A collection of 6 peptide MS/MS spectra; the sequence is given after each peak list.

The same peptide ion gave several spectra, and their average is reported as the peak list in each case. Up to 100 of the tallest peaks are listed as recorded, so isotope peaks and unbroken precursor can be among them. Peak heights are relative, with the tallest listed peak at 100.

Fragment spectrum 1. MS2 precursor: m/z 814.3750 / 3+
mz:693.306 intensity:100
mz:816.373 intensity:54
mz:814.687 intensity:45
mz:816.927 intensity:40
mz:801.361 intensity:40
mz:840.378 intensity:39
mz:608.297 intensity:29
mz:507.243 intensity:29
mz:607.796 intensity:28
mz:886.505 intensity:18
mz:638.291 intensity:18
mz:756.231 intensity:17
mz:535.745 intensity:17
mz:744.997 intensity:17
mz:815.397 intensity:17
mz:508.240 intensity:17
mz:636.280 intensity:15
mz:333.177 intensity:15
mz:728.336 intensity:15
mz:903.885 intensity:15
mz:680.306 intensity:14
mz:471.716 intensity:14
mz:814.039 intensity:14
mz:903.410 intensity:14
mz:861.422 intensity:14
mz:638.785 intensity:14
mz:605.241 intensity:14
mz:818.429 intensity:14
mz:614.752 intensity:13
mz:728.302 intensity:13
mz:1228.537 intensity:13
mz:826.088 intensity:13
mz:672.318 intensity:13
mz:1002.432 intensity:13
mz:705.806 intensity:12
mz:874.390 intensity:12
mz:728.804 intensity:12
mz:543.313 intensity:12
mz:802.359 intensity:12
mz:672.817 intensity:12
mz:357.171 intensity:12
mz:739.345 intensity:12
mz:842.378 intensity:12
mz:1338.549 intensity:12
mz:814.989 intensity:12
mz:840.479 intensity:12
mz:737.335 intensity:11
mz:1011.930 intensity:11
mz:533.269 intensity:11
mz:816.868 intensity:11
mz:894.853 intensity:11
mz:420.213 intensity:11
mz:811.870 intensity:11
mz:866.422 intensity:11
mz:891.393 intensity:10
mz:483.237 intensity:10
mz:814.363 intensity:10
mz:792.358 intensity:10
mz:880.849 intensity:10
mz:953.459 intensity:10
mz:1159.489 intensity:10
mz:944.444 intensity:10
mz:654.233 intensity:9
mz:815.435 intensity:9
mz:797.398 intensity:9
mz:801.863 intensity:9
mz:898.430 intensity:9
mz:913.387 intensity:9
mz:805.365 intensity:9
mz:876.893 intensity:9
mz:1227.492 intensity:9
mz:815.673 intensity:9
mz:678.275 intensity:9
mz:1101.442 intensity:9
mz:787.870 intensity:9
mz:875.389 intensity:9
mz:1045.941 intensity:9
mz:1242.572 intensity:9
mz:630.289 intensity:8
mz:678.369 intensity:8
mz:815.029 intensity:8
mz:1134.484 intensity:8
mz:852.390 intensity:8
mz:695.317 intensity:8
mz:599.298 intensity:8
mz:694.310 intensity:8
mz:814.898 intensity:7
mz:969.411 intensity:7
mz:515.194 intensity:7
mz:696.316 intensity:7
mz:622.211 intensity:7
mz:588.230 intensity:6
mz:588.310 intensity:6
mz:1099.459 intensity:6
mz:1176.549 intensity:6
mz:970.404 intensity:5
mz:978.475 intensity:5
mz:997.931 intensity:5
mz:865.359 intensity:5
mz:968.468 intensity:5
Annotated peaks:
mz,ion
333.177,y3
420.213,y4
507.243,y5
636.280,y6
693.306,y7
840.378,y8
969.411,y9
1227.492,y11
728.302,y13 2+
533.269,b5
607.796,b11 2+
672.318,b12 2+
801.361,b14 2+
903.410,b16 2+
605.241,y11-H2O 2+
1099.459,y20-H2O 2+
968.468,b9-H2O
792.358,b14-H2O 2+
1002.432,b18-H2O 2+
1045.941,b19-H2O 2+
814.363,precursor 3+
508.240,y5 M+1
608.297,b11 2+ M+1
672.817,b12 2+ M+1
694.310,y7 M+1
728.804,y13 2+ M+1
801.863,b14 2+ M+1
802.359,b14 2+ M+2
970.404,y9 M+1
Possible sequences:
1. KPYSGNPEILDEEEFGESSASR, near certain, 99%

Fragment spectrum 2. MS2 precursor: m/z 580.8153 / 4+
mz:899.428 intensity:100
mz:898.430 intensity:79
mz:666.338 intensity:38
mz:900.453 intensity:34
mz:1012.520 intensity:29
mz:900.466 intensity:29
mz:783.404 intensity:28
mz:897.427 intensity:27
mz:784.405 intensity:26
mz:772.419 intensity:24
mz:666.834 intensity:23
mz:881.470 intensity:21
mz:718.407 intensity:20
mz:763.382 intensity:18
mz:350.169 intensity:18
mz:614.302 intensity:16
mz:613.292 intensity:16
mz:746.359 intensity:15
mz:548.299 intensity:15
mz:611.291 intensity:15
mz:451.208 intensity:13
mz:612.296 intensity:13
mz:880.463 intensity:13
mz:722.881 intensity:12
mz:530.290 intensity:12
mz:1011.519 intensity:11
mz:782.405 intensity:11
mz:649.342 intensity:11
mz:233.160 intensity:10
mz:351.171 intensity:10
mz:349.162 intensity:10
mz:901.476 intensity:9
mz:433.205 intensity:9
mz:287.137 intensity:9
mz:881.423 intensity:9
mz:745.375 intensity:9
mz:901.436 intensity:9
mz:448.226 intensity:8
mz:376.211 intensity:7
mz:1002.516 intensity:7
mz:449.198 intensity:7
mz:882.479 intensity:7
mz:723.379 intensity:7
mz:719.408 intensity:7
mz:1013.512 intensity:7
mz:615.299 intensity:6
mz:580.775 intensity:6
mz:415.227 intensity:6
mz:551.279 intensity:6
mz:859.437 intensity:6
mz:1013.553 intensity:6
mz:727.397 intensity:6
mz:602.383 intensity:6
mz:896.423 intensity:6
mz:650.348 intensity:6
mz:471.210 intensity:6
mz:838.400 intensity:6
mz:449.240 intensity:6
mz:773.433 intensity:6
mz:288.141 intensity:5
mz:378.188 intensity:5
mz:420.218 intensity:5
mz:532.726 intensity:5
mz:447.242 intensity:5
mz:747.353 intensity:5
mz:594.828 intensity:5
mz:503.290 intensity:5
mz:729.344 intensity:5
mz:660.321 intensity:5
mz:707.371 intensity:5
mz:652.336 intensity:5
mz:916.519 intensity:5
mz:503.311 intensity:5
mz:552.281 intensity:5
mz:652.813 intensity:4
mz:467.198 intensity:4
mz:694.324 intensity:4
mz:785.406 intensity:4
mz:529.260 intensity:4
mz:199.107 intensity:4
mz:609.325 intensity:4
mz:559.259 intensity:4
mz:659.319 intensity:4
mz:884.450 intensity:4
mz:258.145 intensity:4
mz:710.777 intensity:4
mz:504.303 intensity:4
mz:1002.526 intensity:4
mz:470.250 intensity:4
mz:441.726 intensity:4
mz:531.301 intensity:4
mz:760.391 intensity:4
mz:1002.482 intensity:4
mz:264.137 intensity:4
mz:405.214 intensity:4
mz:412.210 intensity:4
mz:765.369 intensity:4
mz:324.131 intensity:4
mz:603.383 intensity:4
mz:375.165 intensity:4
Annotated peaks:
mz,ion
376.211,y3
447.242,y4
649.342,y6
763.382,y7
609.325,y11 2+
838.400,y15 2+
420.218,b4
548.299,b5
760.391,b7
1002.526,b9
666.338,b12 2+
722.881,b13 2+
258.145,y2-NH3
745.375,y7-H2O
746.359,y7-NH3
859.437,y8-NH3
772.419,y14-NH3 2+
530.290,b5-H2O
531.301,b5-NH3
412.210,int(AKPD)
650.348,y6 M+1
666.834,b12 2+ M+1
723.379,b13 2+ M+1
747.353,y7-NH3 M+1
Possible sequences:
1. KYGAKPDIETLDILNTTATQK, near certain, 99%

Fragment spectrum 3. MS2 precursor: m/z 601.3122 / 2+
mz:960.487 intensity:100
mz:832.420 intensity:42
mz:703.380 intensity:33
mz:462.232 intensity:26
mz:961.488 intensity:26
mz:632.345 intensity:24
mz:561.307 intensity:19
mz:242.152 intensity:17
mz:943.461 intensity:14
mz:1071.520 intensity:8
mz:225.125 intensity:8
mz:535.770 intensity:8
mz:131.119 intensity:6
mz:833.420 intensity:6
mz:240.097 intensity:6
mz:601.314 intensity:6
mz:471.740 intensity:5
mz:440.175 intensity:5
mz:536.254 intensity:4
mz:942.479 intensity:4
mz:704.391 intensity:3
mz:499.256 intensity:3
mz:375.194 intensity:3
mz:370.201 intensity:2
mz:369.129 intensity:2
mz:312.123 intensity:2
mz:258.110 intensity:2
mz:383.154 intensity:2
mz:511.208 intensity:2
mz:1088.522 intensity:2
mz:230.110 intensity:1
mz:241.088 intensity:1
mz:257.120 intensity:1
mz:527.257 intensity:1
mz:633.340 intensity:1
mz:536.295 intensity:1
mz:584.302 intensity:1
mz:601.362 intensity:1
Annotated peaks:
mz,ion
375.194,y3
462.232,y4
561.307,y5
632.345,y6
703.380,y7
832.420,y8
960.487,y9
1088.522,y10
242.152,b2
370.201,b3
499.256,b4
942.479,y9-H2O
943.461,y9-NH3
471.740,y9-H2O 2+
1071.520,y10-NH3
535.770,y10-H2O 2+
536.254,y10-NH3 2+
225.125,b2-NH3
601.314,precursor 2+
240.097,int(QE-H2O)
258.110,int(QE)
633.340,y6 M+1
704.391,y7 M+1
833.420,y8 M+1
961.488,y9 M+1
Possible sequences:
1. IQQEAAVSAER, near certain, 99%

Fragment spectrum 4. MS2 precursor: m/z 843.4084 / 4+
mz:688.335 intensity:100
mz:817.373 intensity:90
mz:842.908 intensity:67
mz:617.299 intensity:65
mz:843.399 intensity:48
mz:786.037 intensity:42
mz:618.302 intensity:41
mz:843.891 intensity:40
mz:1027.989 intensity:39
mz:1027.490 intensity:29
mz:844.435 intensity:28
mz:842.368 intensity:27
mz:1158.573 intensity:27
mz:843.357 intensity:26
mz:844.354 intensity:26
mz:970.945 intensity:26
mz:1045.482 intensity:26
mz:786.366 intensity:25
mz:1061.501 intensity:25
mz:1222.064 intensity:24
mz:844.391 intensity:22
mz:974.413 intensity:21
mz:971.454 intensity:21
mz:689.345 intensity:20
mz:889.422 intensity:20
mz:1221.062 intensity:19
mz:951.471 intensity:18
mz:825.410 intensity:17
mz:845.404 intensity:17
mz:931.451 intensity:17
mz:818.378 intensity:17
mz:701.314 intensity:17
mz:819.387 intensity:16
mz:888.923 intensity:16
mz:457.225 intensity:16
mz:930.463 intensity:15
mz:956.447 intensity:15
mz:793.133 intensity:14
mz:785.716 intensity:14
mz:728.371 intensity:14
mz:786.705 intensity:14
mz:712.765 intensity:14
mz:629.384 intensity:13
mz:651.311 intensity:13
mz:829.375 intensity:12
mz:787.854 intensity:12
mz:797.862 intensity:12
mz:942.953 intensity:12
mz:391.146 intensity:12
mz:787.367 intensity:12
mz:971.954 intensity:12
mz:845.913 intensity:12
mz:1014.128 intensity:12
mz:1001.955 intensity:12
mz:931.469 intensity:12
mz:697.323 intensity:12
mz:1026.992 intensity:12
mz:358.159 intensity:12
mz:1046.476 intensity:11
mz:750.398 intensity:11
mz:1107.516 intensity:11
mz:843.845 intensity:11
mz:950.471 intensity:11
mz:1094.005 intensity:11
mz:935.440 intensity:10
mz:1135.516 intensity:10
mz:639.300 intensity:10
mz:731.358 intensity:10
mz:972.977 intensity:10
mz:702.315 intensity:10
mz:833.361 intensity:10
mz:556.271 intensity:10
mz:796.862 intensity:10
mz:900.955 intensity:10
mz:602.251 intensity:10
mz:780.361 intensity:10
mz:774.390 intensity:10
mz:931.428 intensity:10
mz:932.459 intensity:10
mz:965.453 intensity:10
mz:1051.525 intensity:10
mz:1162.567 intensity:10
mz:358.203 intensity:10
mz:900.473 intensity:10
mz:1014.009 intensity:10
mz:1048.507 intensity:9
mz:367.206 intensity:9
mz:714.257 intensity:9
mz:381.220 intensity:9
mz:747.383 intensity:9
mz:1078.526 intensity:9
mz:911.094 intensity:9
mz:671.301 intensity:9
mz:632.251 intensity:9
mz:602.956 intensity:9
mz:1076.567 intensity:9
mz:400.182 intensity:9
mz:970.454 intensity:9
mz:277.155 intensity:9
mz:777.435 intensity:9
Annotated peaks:
mz,ion
617.299,y5
688.335,y6
817.373,y7
930.463,y8
1045.482,y9
1158.573,y10
797.862,y13 2+
701.314,b7
974.413,b10
888.923,b18 2+
970.454,b19 2+
1026.992,b20 2+
1221.062,b23 2+
671.301,y6-NH3
400.182,y7-H2O 2+
457.225,y8-NH3 2+
1027.490,y9-H2O
843.399,precursor 4+
358.159,int(DLE)
618.302,y5 M+1
689.345,y6 M+1
702.315,b7 M+1
818.378,y7 M+1
819.387,y7 M+2
889.422,b18 2+ M+1
931.451,y8 M+1
931.469,y8 M+1
932.459,y8 M+2
1046.476,y9 M+1
Possible sequences:
1. IAVC(cam)EGASEGVGLGHPIEYIC(cam)LDLEAPNVC(cam)K, very likely, 90%

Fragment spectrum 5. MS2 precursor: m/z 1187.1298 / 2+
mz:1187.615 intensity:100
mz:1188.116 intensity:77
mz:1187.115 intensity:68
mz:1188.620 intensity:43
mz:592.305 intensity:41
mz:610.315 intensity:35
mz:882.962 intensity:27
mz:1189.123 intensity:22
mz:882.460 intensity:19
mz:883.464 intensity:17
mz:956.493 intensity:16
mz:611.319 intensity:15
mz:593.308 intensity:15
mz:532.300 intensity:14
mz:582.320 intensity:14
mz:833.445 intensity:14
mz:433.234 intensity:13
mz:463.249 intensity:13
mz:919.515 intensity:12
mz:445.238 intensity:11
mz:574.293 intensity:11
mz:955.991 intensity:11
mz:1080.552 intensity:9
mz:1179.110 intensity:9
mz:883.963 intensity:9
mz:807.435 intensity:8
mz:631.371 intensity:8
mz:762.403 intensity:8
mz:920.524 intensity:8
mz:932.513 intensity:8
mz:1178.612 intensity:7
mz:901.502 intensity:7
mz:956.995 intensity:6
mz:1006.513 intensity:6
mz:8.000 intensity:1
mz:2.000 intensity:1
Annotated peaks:
mz,ion
433.234,y5
532.300,y6
631.371,y7
762.403,y8
833.445,y9
932.513,y10
882.460,y18 2+
955.991,y19 2+
1006.513,y20 2+
463.249,b4
610.315,b5
919.515,b8
445.238,b4-H2O
592.305,b5-H2O
901.502,b8-H2O
582.320,a5
1178.612,precursor-NH3 2+
1187.115,precursor 2+
593.308,b5-H2O M+1
611.319,b5 M+1
882.962,y18 2+ M+1
883.464,y18 2+ M+2
883.963,y18 2+ M+3
920.524,b8 M+1
956.493,y19 2+ M+1
956.995,y19 2+ M+2
1179.110,precursor-NH3 2+ M+1
1187.615,precursor 2+ M+1
1188.116,precursor 2+ M+2
1188.620,precursor 2+ M+3
Possible sequences:
1. ITFTFPVINSSAYVAMVVTGAGK, very likely, 90%

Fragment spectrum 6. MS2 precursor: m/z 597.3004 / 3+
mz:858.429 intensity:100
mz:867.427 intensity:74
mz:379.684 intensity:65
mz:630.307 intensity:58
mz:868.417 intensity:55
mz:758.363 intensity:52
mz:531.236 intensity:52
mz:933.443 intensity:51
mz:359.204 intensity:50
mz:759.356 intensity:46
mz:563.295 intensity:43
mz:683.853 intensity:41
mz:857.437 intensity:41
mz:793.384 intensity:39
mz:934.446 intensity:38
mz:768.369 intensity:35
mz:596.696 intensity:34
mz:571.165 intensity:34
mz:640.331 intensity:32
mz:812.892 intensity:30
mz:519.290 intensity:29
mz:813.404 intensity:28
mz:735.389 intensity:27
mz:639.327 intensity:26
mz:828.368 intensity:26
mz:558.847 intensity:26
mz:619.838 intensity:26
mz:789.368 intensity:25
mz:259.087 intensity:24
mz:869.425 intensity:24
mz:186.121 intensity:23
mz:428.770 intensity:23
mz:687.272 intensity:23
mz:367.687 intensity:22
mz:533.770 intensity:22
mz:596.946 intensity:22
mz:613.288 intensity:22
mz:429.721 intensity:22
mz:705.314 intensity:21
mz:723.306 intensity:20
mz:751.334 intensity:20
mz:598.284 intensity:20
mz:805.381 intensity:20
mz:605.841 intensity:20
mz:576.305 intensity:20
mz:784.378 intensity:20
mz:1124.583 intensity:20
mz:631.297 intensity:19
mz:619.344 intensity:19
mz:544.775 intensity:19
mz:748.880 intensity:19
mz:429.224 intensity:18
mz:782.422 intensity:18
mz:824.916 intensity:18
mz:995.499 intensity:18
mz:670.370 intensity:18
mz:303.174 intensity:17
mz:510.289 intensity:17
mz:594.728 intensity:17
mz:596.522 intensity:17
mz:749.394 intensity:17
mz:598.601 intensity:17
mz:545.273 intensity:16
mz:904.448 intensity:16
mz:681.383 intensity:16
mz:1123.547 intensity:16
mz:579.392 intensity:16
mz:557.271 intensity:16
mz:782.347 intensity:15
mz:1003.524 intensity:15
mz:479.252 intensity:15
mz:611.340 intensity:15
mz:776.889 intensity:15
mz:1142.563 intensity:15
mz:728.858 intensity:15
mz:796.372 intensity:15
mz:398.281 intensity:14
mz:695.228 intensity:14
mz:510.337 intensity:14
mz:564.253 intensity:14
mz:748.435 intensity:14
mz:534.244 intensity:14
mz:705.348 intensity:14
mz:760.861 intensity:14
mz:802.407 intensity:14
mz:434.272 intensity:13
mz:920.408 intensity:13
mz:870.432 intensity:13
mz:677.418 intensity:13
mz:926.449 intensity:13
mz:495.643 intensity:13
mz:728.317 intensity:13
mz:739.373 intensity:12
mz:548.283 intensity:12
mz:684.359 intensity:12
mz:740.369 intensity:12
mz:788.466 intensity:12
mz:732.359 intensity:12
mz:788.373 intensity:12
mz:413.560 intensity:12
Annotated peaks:
mz,ion
723.306,y6
933.443,y8
531.236,b5
630.307,b6
758.363,b7
379.684,b7 2+
857.437,b8
429.224,b8 2+
1124.583,b11
619.344,b12 2+
683.853,b13 2+
812.892,b15 2+
705.314,y6-H2O
1142.563,y10-H2O
613.288,b6-NH3
739.373,b14-H2O 2+
510.289,int(PIGLE)
639.327,int(PIGLEE)
619.838,b12 2+ M+1
684.359,b13 2+ M+1
759.356,b7 M+1
813.404,b15 2+ M+1
934.446,y8 M+1
Possible sequences:
1. HHNAAVQVPIGLEEEF, near certain, 99%

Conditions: The sample originates from Zea mays. Precursors were fragmented using CID.